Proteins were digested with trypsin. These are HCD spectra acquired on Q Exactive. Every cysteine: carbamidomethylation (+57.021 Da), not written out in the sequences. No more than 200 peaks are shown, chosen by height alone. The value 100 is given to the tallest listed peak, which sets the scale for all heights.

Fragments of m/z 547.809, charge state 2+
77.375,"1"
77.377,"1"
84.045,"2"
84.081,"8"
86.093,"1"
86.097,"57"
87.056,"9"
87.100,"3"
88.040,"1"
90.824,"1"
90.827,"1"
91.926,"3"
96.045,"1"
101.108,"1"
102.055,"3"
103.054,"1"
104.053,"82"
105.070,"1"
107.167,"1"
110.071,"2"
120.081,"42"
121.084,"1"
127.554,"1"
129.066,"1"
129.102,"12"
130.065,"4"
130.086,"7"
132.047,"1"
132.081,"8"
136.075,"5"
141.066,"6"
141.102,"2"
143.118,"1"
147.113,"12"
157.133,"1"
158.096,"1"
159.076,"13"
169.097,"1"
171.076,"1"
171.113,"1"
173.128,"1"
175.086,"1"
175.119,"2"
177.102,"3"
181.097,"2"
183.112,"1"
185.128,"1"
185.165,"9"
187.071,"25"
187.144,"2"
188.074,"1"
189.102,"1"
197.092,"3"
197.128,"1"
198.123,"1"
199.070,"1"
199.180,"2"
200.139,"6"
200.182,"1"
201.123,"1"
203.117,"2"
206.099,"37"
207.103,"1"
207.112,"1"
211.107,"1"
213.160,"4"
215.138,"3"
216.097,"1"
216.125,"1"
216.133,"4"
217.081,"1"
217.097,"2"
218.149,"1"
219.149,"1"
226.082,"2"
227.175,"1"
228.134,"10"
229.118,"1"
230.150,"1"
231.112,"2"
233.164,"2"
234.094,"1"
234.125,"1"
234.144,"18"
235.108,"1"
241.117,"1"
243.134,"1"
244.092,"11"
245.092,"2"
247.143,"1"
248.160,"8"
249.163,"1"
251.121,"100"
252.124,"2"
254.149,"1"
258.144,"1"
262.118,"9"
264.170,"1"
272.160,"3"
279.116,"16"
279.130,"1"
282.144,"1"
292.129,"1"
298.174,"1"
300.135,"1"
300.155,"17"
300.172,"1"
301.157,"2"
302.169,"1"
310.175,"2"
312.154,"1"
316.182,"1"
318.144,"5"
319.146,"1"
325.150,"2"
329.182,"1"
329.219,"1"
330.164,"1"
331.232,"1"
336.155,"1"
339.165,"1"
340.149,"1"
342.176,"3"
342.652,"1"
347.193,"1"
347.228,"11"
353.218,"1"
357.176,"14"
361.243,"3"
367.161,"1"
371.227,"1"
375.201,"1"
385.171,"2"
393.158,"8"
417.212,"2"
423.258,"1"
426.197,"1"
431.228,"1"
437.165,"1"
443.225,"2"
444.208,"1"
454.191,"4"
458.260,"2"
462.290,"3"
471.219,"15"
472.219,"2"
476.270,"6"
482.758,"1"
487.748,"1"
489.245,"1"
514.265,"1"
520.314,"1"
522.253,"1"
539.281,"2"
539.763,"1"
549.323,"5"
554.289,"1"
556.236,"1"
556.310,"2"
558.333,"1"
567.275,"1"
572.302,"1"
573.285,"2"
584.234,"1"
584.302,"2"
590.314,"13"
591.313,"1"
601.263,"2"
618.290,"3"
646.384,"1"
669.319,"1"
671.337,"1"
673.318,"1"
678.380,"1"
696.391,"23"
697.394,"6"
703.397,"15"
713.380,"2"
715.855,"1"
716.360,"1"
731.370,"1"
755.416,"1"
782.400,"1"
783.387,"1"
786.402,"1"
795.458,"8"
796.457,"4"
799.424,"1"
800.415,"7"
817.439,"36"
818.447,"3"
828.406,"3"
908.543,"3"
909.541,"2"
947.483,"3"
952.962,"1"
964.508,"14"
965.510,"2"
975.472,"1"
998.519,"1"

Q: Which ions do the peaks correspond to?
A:
- y1 +K, 147.113
- y2 +T, 248.160
- y3 +I, 361.243
- y4 +T, 462.290
- y6 +FS, 696.391
- y7 +V, 795.458
- y8 +L, 908.543
- b2 +GE, 187.071
- b3 +L, 300.155
- y1-H2O, 129.102
- y1-NH3, 130.086
- y2-H2O, 230.150
- y6-H2O, 678.380
- b3-H2O, 282.144
- b7-H2O, 716.360
- a2, 159.076
- a3, 272.160
- internal STI, 302.169
- internal FST-H2O, 318.144
- internal FST, 336.155
- E-H2O immonium, 84.045
- K-NH3 immonium, 84.081
- L/I immonium, 86.097
- K immonium, 101.108
- E immonium, 102.055
- F immonium, 120.081
- L/I immonium isotope, 87.100
- F immonium isotope, 121.084
- b2 isotope, 188.074
- y2 isotope, 249.163
- b3 isotope, 301.157
- internal FST-H2O isotope, 319.146
- y6 isotope, 697.394
- y7 isotope, 796.457
- y8 isotope, 909.541

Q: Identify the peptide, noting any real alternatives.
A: GELVFSTITK 0.99
Probable second peptide in the scan: MFNLNEISK, charge 2, m/z 548.28; its peaks: y2 234.144, b2 279.116, y3 347.228, b3 393.158, y4 476.270, y5 590.314, y6 703.397, y7 817.439, y8 964.508